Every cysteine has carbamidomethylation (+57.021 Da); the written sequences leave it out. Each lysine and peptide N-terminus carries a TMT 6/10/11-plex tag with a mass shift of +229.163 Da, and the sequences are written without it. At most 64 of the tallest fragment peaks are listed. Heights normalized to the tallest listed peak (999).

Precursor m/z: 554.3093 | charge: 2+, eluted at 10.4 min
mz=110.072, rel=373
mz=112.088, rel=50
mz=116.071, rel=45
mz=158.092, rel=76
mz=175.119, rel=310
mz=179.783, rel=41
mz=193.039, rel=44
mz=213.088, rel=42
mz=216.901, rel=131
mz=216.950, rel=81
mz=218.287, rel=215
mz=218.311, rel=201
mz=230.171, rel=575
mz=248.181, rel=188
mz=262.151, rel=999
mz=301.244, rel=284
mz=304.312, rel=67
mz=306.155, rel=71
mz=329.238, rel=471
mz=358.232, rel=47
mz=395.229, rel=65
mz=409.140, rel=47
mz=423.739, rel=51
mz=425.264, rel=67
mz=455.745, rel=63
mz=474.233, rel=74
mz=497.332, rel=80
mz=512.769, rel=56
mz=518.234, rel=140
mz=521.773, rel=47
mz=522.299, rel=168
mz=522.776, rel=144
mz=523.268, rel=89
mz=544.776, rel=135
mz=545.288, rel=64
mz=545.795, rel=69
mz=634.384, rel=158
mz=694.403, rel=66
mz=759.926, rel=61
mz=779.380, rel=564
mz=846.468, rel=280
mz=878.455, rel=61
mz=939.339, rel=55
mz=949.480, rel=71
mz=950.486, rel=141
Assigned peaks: {"262.151": "y2", "230.171": "tag ion", "779.380": "y7", "329.238": "b1", "110.072": "immonium H", "175.119": "y1", "301.244": "a1", "846.468": "b6", "634.384": "b4", "518.234": "int PAHPD", "497.332": "b3", "158.092": "y1-NH3", "474.233": "y4", "306.155": "int PAH", "545.795": "parent-NH3^2", "423.739": "b6^2", "112.088": "immonium R-NH3", "213.088": "int PD"}
Peptide call: VPAHPDSR, 0.95
Theoretical neutral mass: 1106.6035 Da; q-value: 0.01; Precursor neutral mass: 1106.604 Da; Order not shown by the fragments: P2-A3, P5-D6

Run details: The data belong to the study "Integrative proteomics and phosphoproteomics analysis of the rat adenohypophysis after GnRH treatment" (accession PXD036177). Taxon: Rattus norvegicus. Recorded for this sample: material: adenohypophysis; multiplexed conditions: negative control and GnRH (gonadorelin) treated. The protease here was trypsin. The instrument was Q Exactive HF, and the fragmentation method was HCD.